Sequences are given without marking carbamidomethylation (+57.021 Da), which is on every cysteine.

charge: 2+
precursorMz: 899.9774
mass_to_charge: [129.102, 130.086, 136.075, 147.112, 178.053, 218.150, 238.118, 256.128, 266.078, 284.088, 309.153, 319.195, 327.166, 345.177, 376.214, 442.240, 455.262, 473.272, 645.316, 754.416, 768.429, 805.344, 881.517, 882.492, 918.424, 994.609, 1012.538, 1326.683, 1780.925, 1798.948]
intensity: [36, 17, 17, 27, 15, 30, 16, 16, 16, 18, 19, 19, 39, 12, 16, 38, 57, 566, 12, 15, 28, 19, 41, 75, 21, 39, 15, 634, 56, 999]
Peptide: IRGDINVLLCGDPGTAK
Confidence: high, 99%
Molecular formula: C76H131N23O25S | Theoretical neutral mass: 1797.9407 Da | Share of listed intensity explained: 91% | Taxon: Nematostella vectensis | Measured neutral mass: 1797.940 Da | Order taken from the database: I1-D4, I5-V7, G11-D12
Peak annotations:
m/z 147.11: y1
m/z 218.15: y2
m/z 319.20: y3
m/z 376.21: y4
m/z 473.27: y5
m/z 645.32: y7
m/z 805.34: y8
m/z 918.42: y9
m/z 442.24: b4
m/z 768.43: b7
m/z 881.52: b8
m/z 994.61: b9
m/z 1326.68: b12
m/z 129.10: y1-H2O
m/z 130.09: y1-NH3
m/z 455.26: y5-H2O
m/z 1798.95: prec
m/z 238.12: internal PGT-H2O
m/z 256.13: internal PGT
m/z 327.17: internal PGTA

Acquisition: In terms of species, the sample is from Nematostella vectensis. Protease used: trypsin. The mass spectrometer used for acquisition was Q Exactive. These are deconvoluted peaks, so an ion of higher charge, the precursor included, can appear at its 1+ m/z.